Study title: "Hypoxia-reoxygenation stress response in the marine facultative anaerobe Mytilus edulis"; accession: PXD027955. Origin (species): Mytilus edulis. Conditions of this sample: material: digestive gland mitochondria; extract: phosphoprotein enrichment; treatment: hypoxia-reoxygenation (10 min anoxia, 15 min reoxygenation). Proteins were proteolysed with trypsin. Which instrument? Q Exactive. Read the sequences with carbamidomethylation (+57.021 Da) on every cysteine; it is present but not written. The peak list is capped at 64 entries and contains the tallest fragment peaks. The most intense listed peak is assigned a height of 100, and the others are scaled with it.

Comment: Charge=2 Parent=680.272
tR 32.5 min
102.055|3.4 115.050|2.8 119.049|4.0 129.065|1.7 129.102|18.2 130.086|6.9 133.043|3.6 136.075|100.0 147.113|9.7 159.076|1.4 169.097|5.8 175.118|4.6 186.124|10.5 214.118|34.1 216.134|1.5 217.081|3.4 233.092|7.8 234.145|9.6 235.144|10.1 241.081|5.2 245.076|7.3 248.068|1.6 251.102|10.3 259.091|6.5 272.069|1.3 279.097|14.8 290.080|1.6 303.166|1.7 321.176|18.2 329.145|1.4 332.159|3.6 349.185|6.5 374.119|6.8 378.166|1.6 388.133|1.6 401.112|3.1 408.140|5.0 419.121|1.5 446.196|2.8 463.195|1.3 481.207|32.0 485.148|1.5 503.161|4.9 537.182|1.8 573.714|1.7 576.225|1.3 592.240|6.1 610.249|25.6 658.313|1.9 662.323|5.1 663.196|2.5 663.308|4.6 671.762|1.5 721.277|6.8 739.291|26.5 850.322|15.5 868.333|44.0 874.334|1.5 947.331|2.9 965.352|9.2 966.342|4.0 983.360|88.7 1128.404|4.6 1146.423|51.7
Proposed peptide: GGVYDEEECSSK 99%
Backbone bonds with an ion: 10 of 11; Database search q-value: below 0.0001; Residues the ladder does not order: none
Peaks accounted for: 102.055 is Imm-E; 115.050 is b2; 129.102 is y1-H2O; 130.086 is y1-NH3; 133.043 is Imm-C(cam); 136.075 is Imm-Y; 147.113 is y1; 186.124 is a3; 214.118 is b3; 216.134 is y2-H2O; 217.081 is int. DE-CO; 234.145 is y2; 241.081 is int. EE-H2O; 245.076 is int. DE; 248.068 is int. CS; 251.102 is int. YD-CO; 259.091 is int. EE; 272.069 is int. EC-H2O; 279.097 is int. YD; 290.080 is int. EC; 303.166 is y3-H2O; 321.176 is y3; 374.119 is int. DEE; 378.166 is int. VYD; 388.133 is int. EEE; 401.112 is int. EEC-H2O; 408.140 is int. YDE; 419.121 is int. EEC; 463.195 is y4-H2O; 481.207 is y4; 503.161 is int. DEEE; 537.182 is int. YDEE; 573.714 is y9²⁺; 592.240 is y5-H2O; 610.249 is y5; 671.762 is prec-NH3²⁺; 721.277 is y6-H2O; 739.291 is y6; 850.322 is y7-H2O; 868.333 is y7; 965.352 is y8-H2O; 966.342 is y8-NH3; 983.360 is y8; 1128.404 is y9-H2O; 1146.423 is y9